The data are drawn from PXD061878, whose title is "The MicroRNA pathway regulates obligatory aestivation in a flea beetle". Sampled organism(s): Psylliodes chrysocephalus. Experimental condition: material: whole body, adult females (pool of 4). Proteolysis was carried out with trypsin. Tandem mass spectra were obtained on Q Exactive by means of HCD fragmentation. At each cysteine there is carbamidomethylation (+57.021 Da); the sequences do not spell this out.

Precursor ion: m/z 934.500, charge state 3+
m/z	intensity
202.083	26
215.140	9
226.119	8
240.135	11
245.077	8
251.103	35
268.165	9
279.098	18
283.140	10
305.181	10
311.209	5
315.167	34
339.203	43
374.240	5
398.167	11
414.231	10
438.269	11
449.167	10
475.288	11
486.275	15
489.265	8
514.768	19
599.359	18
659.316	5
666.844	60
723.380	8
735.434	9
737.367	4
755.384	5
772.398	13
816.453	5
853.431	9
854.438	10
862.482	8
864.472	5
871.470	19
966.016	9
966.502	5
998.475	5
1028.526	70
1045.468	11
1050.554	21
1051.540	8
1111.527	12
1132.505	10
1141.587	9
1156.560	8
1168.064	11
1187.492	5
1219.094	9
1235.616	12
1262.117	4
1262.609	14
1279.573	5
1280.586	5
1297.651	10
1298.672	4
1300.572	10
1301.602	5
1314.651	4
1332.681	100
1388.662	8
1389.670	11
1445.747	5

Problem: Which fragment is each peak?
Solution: 305.181 -> y3 +TGK | 475.288 -> y5 +GL | 735.434 -> y7 +FL | 864.472 -> y8 +E | 1050.554 -> y10 +N[+0.9840]A | 1235.616 -> y12 +GQ | 1332.681 -> y13 +P | 666.844 -> y13^2+ | 1445.747 -> y14 +L | 723.380 -> y14^2+ | 966.016 -> y18^2+ | 202.083 -> b2 +SN | 315.167 -> b3 +L | 414.231 -> b4 +V | 659.316 -> b7 +GMG | 772.398 -> b8 +I | 871.470 -> b9 +V | 1314.651 -> y13-18 | 755.384 -> b8-17 | 854.438 -> b9-17 | 215.140 -> internal-LT | 268.165 -> internal-LPG | 283.140 -> internal-PGQ | 339.203 -> internal-PLQ | 398.167 -> internal-PGQN[+0.9840] | 438.269 -> internal-VPLQ

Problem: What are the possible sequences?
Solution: SNLVGMGIVPLQFLPGQN[+0.9840]AEFLGLTGK [0.95]

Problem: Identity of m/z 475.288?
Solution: At m/z 475.288 the ion is y5, which denotes the last 5 residues (GLTGK), charge 1+.